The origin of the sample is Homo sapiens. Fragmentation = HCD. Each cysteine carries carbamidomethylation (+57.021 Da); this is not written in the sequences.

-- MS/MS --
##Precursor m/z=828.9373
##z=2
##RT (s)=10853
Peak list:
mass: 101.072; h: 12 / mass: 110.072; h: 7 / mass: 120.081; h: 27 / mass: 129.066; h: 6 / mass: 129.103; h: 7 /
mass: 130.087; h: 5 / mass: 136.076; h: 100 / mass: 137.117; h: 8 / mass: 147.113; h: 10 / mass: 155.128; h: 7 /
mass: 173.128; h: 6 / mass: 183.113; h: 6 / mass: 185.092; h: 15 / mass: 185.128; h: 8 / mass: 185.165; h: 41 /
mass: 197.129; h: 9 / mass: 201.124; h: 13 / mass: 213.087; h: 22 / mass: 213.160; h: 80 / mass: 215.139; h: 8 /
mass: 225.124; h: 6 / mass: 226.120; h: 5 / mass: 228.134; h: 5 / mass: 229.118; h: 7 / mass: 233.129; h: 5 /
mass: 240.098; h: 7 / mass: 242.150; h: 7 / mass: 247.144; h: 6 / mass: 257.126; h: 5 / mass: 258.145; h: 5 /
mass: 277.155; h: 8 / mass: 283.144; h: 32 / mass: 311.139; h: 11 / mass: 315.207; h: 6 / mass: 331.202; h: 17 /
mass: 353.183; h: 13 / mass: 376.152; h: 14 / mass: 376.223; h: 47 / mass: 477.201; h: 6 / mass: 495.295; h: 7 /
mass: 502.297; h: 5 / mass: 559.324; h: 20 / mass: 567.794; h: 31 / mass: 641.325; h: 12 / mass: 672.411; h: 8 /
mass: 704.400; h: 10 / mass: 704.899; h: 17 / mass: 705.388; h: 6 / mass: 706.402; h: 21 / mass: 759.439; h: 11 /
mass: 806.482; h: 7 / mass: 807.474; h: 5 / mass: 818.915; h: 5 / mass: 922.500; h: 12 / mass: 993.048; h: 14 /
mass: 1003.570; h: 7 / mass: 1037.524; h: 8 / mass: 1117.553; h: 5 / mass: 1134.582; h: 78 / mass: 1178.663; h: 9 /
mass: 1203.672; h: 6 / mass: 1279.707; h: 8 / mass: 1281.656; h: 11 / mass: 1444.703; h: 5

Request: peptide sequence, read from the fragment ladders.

At charge 2+, a precursor m/z of 828.9373 gives a neutral mass of 1655.860 Da.

Start at 19.018 (water plus a proton) and follow the y series from the C-terminus:
y1 147.113: +128.095 = K
y(n) 502.297: +355.184 = residues not identified by this step
y(n) 559.324: +57.027 = G
y(n) 672.411: +113.087 = L/I
y(n) 759.439: +87.028 = S
y(n) 922.500: +163.061 = Y
y(n) 1037.524: +115.024 = D
y(n) 1134.582: +97.058 = P
y(n) 1281.656: +147.074 = F
y(n) 1444.703: +163.047 = Y
Intact peptide (MH+) less the final y ion: 212.16 = a gap (could be L/I + V, in either order)

b series, read from the N-terminus, starting from a proton (1.007):
b2 213.160: +212.153 = a gap (could be L/I + V, in either order)
b3 376.223: +163.063 = Y

What the steps support is <gap 212.153>YFPDYSLG<gap 355.184>K; they leave the rest open. L stands for leucine or isoleucine, which have the same mass.

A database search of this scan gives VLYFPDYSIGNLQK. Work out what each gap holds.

VL weighs 212.152, for the gap of 212.153.
NLQ weighs 355.186, for the gap of 355.184.
The whole peptide comes to 1655.856 Da, against 1655.860 measured.

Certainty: 0.99
Annotation:
136.076 imm(Y)
213.160 b2
1134.582 y10
376.223 b3
185.165 a2
283.144 int YF-CO
567.794 y10^2
120.081 imm(F)
213.087 int PD
559.324 y5
185.092 int PD-CO
376.152 int PDY
201.124 int SI
641.325 y11^2
922.500 y8
101.072 imm(Q)
1281.656 y11
759.439 y7
311.139 int YF
147.113 y1
672.411 y6
1037.524 y9
277.155 int LY
129.103 y1-H2O
242.150 int LQ
173.128 int SI-CO
183.113 int SI-H2O
1117.553 y10-NH3
130.087 y1-NH3
502.297 y4
1444.703 y12
228.134 int NL
258.145 y2-NH3